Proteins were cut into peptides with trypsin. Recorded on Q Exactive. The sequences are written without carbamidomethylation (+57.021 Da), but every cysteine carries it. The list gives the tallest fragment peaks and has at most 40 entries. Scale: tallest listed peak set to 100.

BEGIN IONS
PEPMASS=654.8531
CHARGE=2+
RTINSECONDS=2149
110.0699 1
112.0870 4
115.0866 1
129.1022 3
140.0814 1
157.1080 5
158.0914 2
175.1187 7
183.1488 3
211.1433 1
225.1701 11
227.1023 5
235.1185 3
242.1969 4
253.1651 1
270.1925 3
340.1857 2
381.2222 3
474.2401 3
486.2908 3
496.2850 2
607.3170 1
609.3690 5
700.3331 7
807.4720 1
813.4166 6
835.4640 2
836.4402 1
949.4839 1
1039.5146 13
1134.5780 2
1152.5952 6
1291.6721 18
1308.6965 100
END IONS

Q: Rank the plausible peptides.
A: RLPELPENANR
P(correct): 99%

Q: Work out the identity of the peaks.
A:
imm(R-NH3) 112.09
y1-H2O 157.11
y1-NH3 158.09
y1 175.12
a2 242.20
b2-NH3 253.17
b2 270.19
internal LPE 340.19
y4 474.24
b4 496.29
b5 609.37
y6 700.33
a7 807.47
y7 813.42
b7 835.46
y9 1039.51
b10 1134.58
y10 1152.60
parent 1308.70

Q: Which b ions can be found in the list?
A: b2, b4, b5, b7 and b10.

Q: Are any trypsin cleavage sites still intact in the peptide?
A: No cut occurred after R1, so the count is 1.

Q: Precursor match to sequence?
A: Theoretical m/z = 654.8546, thus error = -2.3 ppm.

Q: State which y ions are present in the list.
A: y1, y4, y6, y7, y9 and y10.